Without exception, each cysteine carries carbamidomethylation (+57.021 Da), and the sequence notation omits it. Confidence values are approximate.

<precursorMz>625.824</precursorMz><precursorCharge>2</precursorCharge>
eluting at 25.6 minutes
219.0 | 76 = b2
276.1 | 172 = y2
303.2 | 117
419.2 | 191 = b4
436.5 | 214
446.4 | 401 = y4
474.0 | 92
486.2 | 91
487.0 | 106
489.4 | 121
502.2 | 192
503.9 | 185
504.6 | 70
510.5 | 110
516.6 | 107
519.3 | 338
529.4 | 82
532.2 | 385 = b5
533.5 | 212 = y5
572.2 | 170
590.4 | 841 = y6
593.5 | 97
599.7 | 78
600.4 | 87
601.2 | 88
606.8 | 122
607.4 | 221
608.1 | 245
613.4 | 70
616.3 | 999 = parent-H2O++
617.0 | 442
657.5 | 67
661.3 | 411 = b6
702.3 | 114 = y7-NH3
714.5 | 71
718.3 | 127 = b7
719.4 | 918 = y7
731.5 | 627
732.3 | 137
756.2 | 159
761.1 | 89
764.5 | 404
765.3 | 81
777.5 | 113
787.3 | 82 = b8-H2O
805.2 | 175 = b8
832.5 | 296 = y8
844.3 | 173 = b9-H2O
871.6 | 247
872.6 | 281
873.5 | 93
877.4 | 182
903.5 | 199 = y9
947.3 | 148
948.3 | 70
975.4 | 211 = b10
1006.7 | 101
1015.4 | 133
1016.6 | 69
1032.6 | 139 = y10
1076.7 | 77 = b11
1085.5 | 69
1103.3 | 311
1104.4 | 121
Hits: {"AFEAIEGSGLTR": "99%"}
Mods: none
Theoretical neutral mass: 1249.6303 Da
Matched intensity: 47%
Measured neutral mass: 1249.633 Da
Order not fixed by the main ion series: A1-F2, G9-L10

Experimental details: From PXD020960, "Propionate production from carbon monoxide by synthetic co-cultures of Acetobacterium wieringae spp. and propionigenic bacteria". Species in the dataset: Acetobacterium wieringae and Anaerotignum neopropionicum DSM 3847. Recorded for this sample: strain: Acetobacterium wieringae strain JM + Anaerotignum neopropionicum DSM 3847; material: cell pellet; treatment: carbon monoxide with 20 mM acetate; medium: basal medium with 1 mM formate, 0.1 g/L yeast extract, 20 mM acetate, CO/N2/CO2 (50:30:20) headspace; time: day 4; extract: SDS lysate, in-gel trypsin digest; fraction: gel slice 1. The digest was prepared with trypsin. Mass spectrometer LTQ Orbitrap, fragmentation CID. Fragment m/z values are accurate only to about 0.5.